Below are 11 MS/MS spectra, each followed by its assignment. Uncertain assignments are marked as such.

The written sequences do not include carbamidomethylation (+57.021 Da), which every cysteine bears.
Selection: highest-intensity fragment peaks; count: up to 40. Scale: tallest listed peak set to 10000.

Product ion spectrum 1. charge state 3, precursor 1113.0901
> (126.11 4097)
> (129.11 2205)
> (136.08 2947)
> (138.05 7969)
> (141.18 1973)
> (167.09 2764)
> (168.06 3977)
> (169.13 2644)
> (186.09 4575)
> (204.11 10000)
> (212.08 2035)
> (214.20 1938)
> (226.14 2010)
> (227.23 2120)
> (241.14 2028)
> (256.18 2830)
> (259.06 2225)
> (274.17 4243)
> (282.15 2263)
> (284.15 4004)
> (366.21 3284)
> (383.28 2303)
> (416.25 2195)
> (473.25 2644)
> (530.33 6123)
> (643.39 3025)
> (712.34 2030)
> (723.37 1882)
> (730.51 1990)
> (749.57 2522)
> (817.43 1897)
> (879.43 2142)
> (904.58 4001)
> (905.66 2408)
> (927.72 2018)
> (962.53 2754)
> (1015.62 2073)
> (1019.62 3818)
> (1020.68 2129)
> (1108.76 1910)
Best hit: not identified

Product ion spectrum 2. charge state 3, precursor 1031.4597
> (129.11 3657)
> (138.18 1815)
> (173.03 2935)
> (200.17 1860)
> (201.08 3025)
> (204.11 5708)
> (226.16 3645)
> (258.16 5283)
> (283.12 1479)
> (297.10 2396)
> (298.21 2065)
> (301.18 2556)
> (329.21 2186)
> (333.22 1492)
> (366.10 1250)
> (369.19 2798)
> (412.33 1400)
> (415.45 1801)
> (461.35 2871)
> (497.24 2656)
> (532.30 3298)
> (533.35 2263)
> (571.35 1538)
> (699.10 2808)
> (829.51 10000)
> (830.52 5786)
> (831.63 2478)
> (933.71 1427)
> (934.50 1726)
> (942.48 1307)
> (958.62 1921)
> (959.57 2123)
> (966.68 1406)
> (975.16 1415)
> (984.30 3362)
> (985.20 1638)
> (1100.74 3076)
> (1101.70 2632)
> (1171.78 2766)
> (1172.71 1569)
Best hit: not identified

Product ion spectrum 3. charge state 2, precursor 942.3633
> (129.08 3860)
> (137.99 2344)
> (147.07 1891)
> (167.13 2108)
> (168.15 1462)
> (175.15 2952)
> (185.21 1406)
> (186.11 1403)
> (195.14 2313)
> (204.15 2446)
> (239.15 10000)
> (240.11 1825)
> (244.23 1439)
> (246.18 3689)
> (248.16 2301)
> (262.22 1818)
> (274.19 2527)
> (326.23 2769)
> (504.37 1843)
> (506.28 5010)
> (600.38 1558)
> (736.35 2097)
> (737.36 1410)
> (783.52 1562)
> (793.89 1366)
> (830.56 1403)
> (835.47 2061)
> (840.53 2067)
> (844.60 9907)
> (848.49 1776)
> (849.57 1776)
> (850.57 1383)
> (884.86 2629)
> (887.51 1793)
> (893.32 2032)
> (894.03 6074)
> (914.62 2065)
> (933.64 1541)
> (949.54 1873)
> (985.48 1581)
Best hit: no reliable match

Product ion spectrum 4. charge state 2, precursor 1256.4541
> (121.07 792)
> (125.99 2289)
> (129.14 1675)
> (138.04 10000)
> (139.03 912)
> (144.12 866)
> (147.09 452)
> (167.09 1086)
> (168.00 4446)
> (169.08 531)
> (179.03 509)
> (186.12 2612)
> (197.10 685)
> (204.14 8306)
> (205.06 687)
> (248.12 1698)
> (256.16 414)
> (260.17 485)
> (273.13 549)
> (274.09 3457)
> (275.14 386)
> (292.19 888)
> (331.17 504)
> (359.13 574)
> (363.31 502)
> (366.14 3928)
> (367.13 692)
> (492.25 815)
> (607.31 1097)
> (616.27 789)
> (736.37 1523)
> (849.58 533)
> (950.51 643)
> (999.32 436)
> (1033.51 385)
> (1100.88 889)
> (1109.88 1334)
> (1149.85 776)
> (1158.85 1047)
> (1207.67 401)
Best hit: unknown

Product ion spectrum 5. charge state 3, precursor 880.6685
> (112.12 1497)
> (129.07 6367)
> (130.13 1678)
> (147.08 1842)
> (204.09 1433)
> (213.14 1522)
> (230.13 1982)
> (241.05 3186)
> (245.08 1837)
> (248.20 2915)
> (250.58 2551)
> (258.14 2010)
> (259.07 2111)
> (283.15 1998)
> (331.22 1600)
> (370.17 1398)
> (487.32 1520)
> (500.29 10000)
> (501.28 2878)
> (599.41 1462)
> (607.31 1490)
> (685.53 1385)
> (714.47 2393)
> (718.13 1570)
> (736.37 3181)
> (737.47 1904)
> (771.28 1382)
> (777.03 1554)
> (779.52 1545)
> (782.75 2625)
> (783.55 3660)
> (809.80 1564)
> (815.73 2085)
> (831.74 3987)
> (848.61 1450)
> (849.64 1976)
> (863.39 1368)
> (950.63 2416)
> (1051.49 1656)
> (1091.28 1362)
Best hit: no reliable match

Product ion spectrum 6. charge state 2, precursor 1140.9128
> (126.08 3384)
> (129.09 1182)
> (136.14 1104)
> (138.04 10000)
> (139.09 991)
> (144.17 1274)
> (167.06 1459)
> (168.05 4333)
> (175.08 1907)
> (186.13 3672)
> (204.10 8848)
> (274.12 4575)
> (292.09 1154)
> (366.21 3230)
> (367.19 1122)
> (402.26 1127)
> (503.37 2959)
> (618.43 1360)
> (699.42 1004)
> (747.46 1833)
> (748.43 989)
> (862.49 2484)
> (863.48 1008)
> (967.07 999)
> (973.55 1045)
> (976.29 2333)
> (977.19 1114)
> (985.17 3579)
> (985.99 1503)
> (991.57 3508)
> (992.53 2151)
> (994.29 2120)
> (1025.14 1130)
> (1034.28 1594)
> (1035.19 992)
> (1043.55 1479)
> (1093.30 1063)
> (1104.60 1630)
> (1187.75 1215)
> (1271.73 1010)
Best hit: ES(ph)S(ph)ESTNTT(ph)IEDEDTKVR, probability 0.15; alternatively ES(ph)S(ph)ES(ph)TNTTIEDEDTKVR, probability 0.10; alternatively ES(ph)S(ph)ESTNT(ph)TIEDEDTKVR, probability 0.10; alternatively ES(ph)S(ph)EST(ph)NTTIEDEDTKVR, probability 0.10
Ion assignments for the first candidate: y1 at 175.08, y2 at 274.12, b3-H3PO4 at 366.21, b3-H3PO4 isotope at 367.19, y3 at 402.26, y4 at 503.37, y5 at 618.43, y6 at 747.46, y6 isotope at 748.43, y7 at 862.49, y7 isotope at 863.48, y8-H2O at 973.55, y8 at 991.57, y8 isotope at 992.53, y9 at 1104.60, y10-H3PO4 at 1187.75

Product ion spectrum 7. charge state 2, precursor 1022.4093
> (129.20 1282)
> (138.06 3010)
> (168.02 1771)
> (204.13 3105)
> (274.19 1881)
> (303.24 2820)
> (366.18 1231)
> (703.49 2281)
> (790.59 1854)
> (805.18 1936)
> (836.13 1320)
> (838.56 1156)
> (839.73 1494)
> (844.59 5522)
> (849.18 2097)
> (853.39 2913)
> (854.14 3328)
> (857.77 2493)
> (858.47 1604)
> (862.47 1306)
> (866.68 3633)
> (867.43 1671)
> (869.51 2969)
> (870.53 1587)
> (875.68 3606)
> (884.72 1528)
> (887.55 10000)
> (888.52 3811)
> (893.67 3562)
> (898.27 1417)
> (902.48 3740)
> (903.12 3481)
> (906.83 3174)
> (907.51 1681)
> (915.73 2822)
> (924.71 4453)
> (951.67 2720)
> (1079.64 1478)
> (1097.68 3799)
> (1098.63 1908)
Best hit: unidentified

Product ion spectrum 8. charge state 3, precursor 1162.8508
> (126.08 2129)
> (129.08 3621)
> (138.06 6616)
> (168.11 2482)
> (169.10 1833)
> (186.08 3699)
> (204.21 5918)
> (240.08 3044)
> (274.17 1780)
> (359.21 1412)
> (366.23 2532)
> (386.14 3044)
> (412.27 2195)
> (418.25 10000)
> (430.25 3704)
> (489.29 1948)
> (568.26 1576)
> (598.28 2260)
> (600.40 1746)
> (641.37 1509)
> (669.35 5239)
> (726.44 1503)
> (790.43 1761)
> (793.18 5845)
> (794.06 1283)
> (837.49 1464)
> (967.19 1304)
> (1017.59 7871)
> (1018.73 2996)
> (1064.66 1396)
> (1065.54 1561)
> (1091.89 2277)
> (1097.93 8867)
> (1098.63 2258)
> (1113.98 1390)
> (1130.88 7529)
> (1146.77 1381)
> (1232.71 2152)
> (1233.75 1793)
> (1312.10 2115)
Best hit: no reliable match

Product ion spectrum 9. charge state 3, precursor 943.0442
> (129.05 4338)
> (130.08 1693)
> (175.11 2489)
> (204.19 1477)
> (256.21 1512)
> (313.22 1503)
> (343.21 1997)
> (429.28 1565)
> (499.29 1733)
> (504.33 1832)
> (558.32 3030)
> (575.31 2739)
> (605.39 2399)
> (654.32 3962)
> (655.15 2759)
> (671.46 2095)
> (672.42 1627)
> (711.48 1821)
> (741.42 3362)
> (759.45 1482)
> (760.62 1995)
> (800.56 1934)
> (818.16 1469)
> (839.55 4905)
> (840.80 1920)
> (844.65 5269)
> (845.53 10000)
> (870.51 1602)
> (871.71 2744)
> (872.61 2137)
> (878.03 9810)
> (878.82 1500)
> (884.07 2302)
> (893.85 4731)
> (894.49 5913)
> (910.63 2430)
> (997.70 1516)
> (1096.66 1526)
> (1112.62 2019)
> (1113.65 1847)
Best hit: KANDES(ph)NEHSDVIDS(ph)QELSKVS(ph)R, probability 0.65; alternatively KANDES(ph)NEHSDVIDS(ph)QELS(ph)KVSR, probability 0.20; alternatively KANDESNEHS(ph)DVIDS(ph)QELSKVS(ph)R, probability 0.10
Ion assignments for the first candidate: y1 at 175.11, y3-H3PO4 at 343.21, b4 at 429.28, b9-H3PO4²⁺ at 504.33, b5 at 558.32, y14³⁺ at 575.31, b11-H3PO4²⁺ at 605.39, b11²⁺ at 654.32, y6-H3PO4 at 671.46, y11²⁺ or b13-H3PO4²⁺ at 711.48, b7-H3PO4 at 741.42, b13²⁺ at 760.62, y7-H3PO4 or y19³⁺ at 800.56, b14²⁺ at 818.16, b7 at 839.55, b8-H3PO4 at 870.51, prec-H3PO4³⁺ at 910.63

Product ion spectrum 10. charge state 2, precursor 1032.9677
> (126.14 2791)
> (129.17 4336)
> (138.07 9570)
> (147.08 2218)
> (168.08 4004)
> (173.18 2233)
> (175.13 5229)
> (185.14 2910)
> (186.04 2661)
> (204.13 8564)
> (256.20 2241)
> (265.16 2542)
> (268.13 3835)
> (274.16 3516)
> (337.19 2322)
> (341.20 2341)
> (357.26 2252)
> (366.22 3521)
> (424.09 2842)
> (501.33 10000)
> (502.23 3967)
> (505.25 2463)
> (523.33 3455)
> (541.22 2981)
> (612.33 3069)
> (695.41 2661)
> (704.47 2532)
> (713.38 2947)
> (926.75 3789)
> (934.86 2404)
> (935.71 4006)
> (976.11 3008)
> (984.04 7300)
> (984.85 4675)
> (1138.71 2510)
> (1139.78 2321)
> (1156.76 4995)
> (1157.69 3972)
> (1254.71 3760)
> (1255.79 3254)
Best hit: SPTSSVAT(ph)PSSTIST(ph)PTKR, probability 0.55; alternatively SPTSSVAT(ph)PSSTIS(ph)TPTKR, probability 0.15; alternatively SPTSSVAT(ph)PSST(ph)ISTPTKR, probability 0.05
Ion assignments for the first candidate: y1 at 175.13, b2 at 185.14, b3-H2O at 268.13, y4 at 501.33, y4 isotope at 502.23, b6-H2O at 541.22, b7-H2O at 612.33, b8-H3PO4 at 713.38, prec-H3PO4²⁺ at 984.04, y11-H3PO4 at 1156.76, y11 at 1254.71, y11 isotope at 1255.79

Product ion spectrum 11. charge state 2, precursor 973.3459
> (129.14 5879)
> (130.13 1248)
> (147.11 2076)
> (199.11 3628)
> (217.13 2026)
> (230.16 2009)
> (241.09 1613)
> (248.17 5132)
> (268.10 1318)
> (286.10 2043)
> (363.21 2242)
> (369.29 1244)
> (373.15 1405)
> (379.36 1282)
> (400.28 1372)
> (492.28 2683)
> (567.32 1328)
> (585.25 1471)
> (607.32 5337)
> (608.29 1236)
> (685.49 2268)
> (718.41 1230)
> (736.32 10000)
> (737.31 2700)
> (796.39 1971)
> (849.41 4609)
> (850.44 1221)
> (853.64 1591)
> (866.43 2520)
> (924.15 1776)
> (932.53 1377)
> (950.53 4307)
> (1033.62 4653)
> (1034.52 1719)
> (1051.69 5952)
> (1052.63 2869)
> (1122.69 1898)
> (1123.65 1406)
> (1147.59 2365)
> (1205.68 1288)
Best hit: ESS(ph)ES(ph)TNTTIEDEDTK, probability 0.35; alternatively ESSES(ph)T(ph)NTTIEDEDTK, probability 0.20; alternatively ESS(ph)EST(ph)NTTIEDEDTK, probability 0.15; alternatively ES(ph)SES(ph)TNTTIEDEDTK, probability 0.10
Ion assignments for the first candidate: y1-H2O at 129.14, y1 at 147.11, b2-H2O at 199.11, b2 at 217.13, y2-H2O at 230.16, y2 at 248.17, b3-H3PO4 at 286.10, y3 at 363.21, y4 at 492.28, y5 at 607.32, y5 isotope at 608.29, y6-H2O at 718.41, y6 at 736.32, y6 isotope at 737.31, y7 at 849.41, y7 isotope at 850.44, y8-H2O at 932.53, y8 at 950.53, y9 at 1051.69, y9 isotope at 1052.63, y10-H2O at 1147.59

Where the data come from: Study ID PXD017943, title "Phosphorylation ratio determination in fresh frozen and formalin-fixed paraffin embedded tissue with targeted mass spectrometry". Origin (species): Homo sapiens. The peptides were measured on Orbitrap Fusion Lumos. Fragment masses are of low resolution, good to about 0.5 m/z.